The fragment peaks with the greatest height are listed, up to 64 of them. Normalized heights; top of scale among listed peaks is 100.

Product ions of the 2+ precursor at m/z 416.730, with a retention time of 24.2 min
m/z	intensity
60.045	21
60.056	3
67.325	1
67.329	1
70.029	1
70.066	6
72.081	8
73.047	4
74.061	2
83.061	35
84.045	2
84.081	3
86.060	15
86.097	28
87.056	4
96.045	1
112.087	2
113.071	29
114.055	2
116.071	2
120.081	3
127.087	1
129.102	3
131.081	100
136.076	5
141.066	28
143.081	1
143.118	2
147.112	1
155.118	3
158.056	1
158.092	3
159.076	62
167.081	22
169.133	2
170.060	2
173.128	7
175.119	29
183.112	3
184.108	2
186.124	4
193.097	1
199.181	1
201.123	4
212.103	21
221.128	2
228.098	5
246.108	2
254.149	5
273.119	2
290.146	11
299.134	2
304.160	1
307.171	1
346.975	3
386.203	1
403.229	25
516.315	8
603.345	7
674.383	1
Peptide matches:
1. ASASLLDR (prob. 99%)
Cleavages seen: 6 of 7
Fragment assignments:
175.119 → y1
290.146 → y2
403.229 → y3
516.315 → y4
603.345 → y5
674.383 → y6
159.076 → b2
158.092 → y1-NH3
273.119 → y2-NH3
386.203 → y3-NH3
141.066 → b2-H2O
212.103 → b3-H2O
299.134 → b4-H2O
131.081 → a2
173.128 → internal-SL-CO
183.112 → internal-SL-H2O
201.123 → internal-SL
228.098 → internal-SAS-H2O
246.108 → internal-SAS
60.045 → imm. S
86.097 → imm. L/I
112.087 → imm. R-NH3

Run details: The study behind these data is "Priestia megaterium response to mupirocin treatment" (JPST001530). Species sampled: Priestia megaterium NBRC 15308 = ATCC 14581. Conditions of this sample: strain: NBRC 15308 (ATCC 14581). Digest: trypsin. Data acquired on Q Exactive.